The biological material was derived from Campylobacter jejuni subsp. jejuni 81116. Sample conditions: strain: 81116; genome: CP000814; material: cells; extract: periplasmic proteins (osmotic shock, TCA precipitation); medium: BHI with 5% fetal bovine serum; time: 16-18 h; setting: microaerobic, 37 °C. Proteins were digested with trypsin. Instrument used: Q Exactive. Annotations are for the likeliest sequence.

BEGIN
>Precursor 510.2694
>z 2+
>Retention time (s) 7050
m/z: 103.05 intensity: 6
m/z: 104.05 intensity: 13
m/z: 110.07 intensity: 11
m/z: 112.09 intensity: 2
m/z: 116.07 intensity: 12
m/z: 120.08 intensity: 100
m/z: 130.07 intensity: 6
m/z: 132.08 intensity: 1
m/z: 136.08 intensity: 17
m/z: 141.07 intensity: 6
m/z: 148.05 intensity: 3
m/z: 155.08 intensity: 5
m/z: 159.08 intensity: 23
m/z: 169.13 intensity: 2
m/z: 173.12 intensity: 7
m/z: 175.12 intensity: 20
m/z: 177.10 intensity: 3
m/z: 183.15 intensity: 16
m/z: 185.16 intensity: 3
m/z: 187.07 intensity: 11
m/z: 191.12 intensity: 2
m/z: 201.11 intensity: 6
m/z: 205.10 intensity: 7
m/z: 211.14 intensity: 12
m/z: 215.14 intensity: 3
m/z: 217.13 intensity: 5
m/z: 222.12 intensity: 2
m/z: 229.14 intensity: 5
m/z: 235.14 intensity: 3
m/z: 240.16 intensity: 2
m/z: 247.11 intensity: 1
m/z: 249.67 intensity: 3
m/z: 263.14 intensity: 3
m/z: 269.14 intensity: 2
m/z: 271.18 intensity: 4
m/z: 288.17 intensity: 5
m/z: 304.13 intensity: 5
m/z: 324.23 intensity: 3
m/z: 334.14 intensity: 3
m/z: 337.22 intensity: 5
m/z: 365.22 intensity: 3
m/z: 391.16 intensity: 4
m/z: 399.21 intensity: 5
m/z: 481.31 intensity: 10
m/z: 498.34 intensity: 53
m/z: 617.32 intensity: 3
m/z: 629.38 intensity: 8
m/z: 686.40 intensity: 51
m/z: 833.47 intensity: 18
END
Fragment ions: 175.12 y1 +R, 498.34 y4 +PLL, 249.67 y4 2+, 629.38 y5 +M, 686.40 y6 +G, 833.47 y7 +F, 187.07 b2 +DA, 334.14 b3 +F, 391.16 b4 +G, 271.18 y2-NH3, 481.31 y4-NH3, 159.08 a2, 177.10 internal FG-CO, 205.10 internal FG, 211.14 internal PL, 324.23 internal PLL, 399.21 internal GMPL, 104.05 imm. M, 112.09 imm. R-NH3, 120.08 imm. F
Likeliest peptide: DAFGMPLLR
Conf.: tentative, 50%
Competing matches: DAFGMPILR [tentative, 50%]
These differ only by I and L, which have the same mass.
Neutral mass: 1018.524 Da